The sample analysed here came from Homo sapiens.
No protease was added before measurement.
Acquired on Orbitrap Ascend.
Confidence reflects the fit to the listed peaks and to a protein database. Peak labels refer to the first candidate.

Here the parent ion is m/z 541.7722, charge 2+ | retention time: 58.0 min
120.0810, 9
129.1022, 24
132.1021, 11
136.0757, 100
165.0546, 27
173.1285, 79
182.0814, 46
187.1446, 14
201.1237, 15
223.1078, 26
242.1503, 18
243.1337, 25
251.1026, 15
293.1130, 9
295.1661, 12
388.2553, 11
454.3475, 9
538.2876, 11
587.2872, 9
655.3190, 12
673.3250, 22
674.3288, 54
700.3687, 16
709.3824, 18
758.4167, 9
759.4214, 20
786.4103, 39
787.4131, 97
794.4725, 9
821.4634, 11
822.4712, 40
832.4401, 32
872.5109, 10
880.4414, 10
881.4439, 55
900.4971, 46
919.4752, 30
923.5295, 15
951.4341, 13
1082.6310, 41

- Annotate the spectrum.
  y1 (132.10), y3 (388.26), y7 (832.44), y8 (919.48), b2 (251.10), b8 (951.43), y2-18 (242.15), y2-17 (243.13), a2 (223.11), Imm-Y (136.08)

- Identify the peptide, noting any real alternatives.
  YSDDTLKQL
P(correct): 99%

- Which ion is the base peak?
  The ion Imm-Y accounts for m/z 136.0757: the immonium ion of tyrosine.

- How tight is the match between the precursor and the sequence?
  From the calculated m/z, 541.7719, an error of +0.6 ppm follows.

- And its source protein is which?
  Mitochondrial enolase superfamily member 1 (ENOSF1, Q7L5Y1), residues 199 to 207.

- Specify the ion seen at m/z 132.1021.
  Identity of m/z 132.1021: y1 - the last residue (L), charge 1+.